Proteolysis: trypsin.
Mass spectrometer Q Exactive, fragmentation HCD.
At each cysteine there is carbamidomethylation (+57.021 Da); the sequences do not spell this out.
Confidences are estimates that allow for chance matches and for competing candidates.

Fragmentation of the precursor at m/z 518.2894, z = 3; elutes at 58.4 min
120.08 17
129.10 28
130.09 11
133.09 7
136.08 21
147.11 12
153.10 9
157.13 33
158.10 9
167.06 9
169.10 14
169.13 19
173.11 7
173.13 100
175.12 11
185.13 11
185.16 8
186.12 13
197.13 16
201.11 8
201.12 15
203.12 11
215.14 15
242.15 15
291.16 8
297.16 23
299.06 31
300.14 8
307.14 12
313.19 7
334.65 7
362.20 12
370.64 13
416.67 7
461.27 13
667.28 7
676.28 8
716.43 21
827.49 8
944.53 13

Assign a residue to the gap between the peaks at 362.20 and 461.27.
With a residue mass of 99.07, valine (V) matches the gap of 99.07.

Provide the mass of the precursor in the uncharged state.
In daltons, 1551.846, from (m/z − 1.00728) × 3.

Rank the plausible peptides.
1. ALGAPAQPMAAIVAGSK, probability 0.99

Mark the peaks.
129.10 = y1-H2O+; 130.09 = y1-NH3+; 147.11 = y1+; 157.13 = a2+; 185.13 = b2+; 242.15 = b3+; 291.16 = y3+; 297.16 = PAQ internal; 300.14 = PMA internal; 313.19 = b4+; 362.20 = y4+; 461.27 = y5+; 716.43 = y8+; 944.53 = y10+

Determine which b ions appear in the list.
b2, b3 and b4.